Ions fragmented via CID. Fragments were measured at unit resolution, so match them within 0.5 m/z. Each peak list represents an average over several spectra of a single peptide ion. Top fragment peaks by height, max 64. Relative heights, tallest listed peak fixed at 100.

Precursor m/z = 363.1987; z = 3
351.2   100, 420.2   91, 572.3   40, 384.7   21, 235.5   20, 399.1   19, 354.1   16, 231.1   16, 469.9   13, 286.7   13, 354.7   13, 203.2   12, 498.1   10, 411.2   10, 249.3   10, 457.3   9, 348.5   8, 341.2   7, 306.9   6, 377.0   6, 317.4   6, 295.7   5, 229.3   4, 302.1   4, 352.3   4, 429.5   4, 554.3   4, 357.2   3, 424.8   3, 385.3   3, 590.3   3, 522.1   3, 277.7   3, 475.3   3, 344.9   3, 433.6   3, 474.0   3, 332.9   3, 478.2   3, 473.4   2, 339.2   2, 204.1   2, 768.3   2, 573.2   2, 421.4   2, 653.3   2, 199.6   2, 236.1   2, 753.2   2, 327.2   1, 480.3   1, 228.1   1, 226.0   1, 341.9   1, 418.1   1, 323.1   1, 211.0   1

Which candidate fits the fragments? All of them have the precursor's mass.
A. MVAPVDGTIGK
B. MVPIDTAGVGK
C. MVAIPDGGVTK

A; MVAPVDGTIGK. Matched fragment ions of the b and y series: 12 for A, 3 for B and 3 for C.

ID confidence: 0.99
Annotation: 475.3 -> y5, 590.3 -> y6, 295.7 -> y6^2+, 231.1 -> b2, 302.1 -> b3, 399.1 -> b4, 498.1 -> b5, 286.7 -> y6-H2O^2+, 384.7 -> y8-H2O^2+, 420.2 -> y9-H2O^2+, 469.9 -> y10-H2O^2+, 203.2 -> a2